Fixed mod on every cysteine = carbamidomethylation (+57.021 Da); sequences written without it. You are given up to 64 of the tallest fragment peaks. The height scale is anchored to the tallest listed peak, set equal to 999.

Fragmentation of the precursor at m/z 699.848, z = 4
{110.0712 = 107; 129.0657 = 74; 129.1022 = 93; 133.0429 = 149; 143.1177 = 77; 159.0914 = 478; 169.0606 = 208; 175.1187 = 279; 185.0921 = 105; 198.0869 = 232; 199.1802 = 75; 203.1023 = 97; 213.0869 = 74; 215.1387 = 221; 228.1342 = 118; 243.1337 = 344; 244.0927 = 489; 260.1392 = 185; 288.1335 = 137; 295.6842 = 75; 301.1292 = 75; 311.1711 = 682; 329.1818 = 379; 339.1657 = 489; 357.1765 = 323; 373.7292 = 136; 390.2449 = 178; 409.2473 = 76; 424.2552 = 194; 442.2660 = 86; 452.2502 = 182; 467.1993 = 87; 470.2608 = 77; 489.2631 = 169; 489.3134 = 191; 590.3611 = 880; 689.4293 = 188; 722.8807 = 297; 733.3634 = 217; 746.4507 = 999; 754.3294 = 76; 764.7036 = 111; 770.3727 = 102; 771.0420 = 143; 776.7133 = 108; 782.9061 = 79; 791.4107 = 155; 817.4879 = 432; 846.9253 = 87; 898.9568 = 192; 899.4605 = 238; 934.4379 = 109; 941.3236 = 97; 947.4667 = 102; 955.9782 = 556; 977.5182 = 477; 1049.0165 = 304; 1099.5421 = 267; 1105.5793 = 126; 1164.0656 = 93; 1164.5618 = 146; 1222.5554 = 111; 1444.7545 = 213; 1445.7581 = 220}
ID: EGGLIETWNSQHPELQCAGVTVSKR, 99%
Explained intensity: 82%; Bonds covered: 18 of 24; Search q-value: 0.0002; Neutral mass: 2795.363 Da; Termini: one end was not made by the enzyme; Stretches of unproven order: E1-G3, S10-Q11, P13-L15, S23-K24
Matched peaks:
{110.0712 = 107 <imm(H)>; 129.0657 = 74 <int. AG>; 129.1022 = 93 <?>; 133.0429 = 149 <imm(C(cam))>; 143.1177 = 77 <?>; 159.0914 = 478 <imm(W)>; 169.0606 = 208 <b2-H2O>; 175.1187 = 279 <y1>; 185.0921 = 105 <?>; 198.0869 = 232 <?>; 199.1802 = 75 <?>; 203.1023 = 97 <?>; 213.0869 = 74 <?>; 215.1387 = 221 <int. IE-CO>; 228.1342 = 118 <int. GGL>; 243.1337 = 344 <int. IE>; 244.0927 = 489 <b3>; 260.1392 = 185 <int. TW-CO>; 288.1335 = 137 <int. TW>; 295.6842 = 75 <y5(2+)>; 301.1292 = 75 <int. WN>; 311.1711 = 682 <?>; 329.1818 = 379 <a4>; 339.1657 = 489 <b4-H2O>; 357.1765 = 323 <b4>; 373.7292 = 136 <y7(2+)>; 390.2449 = 178 <y3>; 409.2473 = 76 <y8(2+)>; 424.2552 = 194 <?>; 442.2660 = 86 <a5>; 452.2502 = 182 <b5-H2O>; 467.1993 = 87 <int. NSQH>; 470.2608 = 77 <b5>; 489.2631 = 169 <y9(2+)>; 489.3134 = 191 <y4>; 590.3611 = 880 <y5>; 689.4293 = 188 <y6>; 722.8807 = 297 <y13(2+)>; 733.3634 = 217 <y19(3+)>; 746.4507 = 999 <y7>; 754.3294 = 76 <?>; 764.7036 = 111 <?>; 770.3727 = 102 <?>; 771.0420 = 143 <?>; 776.7133 = 108 <?>; 782.9061 = 79 <?>; 791.4107 = 155 <y14(2+)>; 817.4879 = 432 <y8>; 846.9253 = 87 <y15-NH3(2+)>; 898.9568 = 192 <y16(2+)>; 899.4605 = 238 <y16(2+) M+1>; 934.4379 = 109 <?>; 941.3236 = 97 <?>; 947.4667 = 102 <y17-NH3(2+)>; 955.9782 = 556 <y17(2+)>; 977.5182 = 477 <y9>; 1049.0165 = 304 <y18(2+)>; 1099.5421 = 267 <y19(2+)>; 1105.5793 = 126 <y10>; 1164.0656 = 93 <y20(2+)>; 1164.5618 = 146 <y20(2+) M+1>; 1222.5554 = 111 <?>; 1444.7545 = 213 <y13>; 1445.7581 = 220 <y13 M+1>}

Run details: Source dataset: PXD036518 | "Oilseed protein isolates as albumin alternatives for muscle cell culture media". Alkaline extraction (pH 12.5), acid precipitation (pH 4.5), resolubilization at pH 7.2, 3 kDa ultrafiltration; DTT/IAA, S-trap trypsin digestion; nanoLC C18 100-min gradient, Orbitrap Exploris 480 DDA. Experimental condition: organism: Glycine max; material: soybean protein isolate; extract: alkaline extraction, acid precipitation, soluble at pH 7.2, ultrafiltration 3 kDa. Digestion of the proteins employed trypsin. Precursors were fragmented using HCD; instrument: Orbitrap Exploris 480.